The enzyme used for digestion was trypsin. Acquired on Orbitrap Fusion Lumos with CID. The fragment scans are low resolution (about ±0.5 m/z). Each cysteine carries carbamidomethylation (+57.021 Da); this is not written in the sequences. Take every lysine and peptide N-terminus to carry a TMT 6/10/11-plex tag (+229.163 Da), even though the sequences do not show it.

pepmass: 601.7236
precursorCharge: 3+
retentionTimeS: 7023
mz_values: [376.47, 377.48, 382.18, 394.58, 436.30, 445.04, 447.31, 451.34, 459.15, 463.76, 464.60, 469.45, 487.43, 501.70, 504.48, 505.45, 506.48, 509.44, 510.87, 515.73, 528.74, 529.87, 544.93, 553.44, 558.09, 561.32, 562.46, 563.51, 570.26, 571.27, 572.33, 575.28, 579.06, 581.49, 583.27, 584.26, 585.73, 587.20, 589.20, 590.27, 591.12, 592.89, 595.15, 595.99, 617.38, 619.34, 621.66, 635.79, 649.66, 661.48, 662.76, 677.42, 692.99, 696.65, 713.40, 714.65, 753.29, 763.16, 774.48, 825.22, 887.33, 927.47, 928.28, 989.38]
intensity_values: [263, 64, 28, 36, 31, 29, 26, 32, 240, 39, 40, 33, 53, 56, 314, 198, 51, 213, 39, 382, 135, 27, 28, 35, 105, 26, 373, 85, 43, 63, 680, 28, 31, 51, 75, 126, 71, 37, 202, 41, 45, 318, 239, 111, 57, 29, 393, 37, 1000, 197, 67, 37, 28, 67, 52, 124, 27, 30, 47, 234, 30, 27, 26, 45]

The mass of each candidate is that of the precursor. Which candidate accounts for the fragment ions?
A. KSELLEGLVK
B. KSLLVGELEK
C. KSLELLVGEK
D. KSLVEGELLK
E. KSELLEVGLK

KSLELLVGEK, choice C. How many b and y ions match? 7 for A, 8 for B, 14 for C, 5 for D and 7 for E.

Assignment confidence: 0.99
Assignments: 376.47 -> y1 +K, 562.46 -> y3 +GE, 661.48 -> y4 +V, 774.48 -> y5 +L, 459.15 -> b4^2+, 515.73 -> b5^2+ +L, 572.33 -> b6^2+ +L, 621.66 -> b7^2+ +V, 714.65 -> b9^2+ +GE, 487.43 -> y2-H2O, 377.48 -> y1 iso1, 563.51 -> y3 iso1